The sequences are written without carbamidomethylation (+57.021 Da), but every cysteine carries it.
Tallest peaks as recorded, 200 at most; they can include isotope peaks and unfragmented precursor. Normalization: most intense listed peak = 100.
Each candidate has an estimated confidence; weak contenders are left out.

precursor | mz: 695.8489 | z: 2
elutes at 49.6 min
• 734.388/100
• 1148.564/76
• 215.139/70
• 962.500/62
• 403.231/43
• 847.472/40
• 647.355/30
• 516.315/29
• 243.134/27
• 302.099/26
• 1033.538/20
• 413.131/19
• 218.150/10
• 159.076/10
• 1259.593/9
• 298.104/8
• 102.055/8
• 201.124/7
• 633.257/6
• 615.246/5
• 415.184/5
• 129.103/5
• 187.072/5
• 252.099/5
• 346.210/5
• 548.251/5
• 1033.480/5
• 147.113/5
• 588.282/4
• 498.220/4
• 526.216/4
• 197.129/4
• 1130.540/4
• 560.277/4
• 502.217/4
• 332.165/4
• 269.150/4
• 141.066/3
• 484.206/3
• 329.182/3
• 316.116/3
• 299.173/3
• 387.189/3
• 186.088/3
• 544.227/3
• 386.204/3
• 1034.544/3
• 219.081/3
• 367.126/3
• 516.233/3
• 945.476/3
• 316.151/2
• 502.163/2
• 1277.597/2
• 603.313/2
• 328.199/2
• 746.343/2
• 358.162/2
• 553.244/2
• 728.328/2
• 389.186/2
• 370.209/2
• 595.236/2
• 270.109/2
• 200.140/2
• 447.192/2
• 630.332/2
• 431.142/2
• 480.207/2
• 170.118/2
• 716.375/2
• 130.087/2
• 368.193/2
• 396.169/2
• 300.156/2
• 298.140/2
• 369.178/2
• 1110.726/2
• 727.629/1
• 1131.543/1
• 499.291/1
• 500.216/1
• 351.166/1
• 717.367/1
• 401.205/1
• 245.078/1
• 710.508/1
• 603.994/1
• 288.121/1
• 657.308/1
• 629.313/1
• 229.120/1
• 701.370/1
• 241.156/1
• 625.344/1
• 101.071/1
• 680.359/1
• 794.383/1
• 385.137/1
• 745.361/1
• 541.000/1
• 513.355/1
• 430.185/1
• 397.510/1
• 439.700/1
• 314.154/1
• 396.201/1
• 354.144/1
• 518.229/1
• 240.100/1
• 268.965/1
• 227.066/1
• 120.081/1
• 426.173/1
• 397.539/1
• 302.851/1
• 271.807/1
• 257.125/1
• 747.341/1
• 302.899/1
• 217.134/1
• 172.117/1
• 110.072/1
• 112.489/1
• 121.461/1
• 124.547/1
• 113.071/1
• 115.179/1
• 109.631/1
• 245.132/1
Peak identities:
y1	147.113
y2	218.150
y3	346.210
y4	403.231
y5	516.315
y6	647.355
y7	734.388
y8	847.472
y9	962.500
y10	1033.538
y11	1148.564
y12	1277.597
b2	243.134
b3	358.162
b5	544.227
b6	657.308
y1-H2O	129.103
y1-NH3	130.087
y2-H2O	200.140
y2-NH3	201.124
y3-H2O	328.199
y3-NH3	329.182
y4-NH3	386.204
y5-NH3	499.291
y6-NH3	630.332
y7-H2O	716.375
y7-NH3	717.367
y9-NH3	945.476
y12-H2O	1259.593
b5-H2O	526.216
a2	215.139
a5	516.233
a6	629.313
internal-N(+0.98)A-CO	159.076
internal-GQ	186.088
internal-N(+0.98)A	187.072
internal-SM	219.081
internal-EN(+0.98)-H2O	227.066
internal-DI	229.120
internal-EN(+0.98)	245.078
internal-ML	245.132
internal-GQA	257.125
internal-EN(+0.98)A-H2O	298.104
internal-DIS-H2O	298.140
internal-LGQ	299.173
internal-ADI	300.156
internal-N(+0.98)AD	302.099
internal-ISM-H2O	314.154
internal-EN(+0.98)A	316.116
internal-DIS	316.151
internal-ISM	332.165
internal-LGQA	370.209
internal-ADIS	387.189
internal-SMLG	389.186
internal-N(+0.98)ADI	415.184
internal-EN(+0.98)AD	431.142
internal-DISM	447.192
Q immonium	101.071
E immonium	102.055
y10 isotope	1034.544
ID: LEN(+0.98)ADISMLGQAK
Confidence: near certain
Molecular formula: C58H99N15O22S | Precursor mass error: +1.6 ppm | Bond coverage: 12 of 12 | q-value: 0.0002 | Observed mass: 1389.683 Da

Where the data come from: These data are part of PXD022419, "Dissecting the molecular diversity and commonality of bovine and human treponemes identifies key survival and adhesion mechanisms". Sample conditions: organism: Treponema phagedenis; material: cell pellet. Digestion: trypsin. Mass spectrometer: Q Exactive.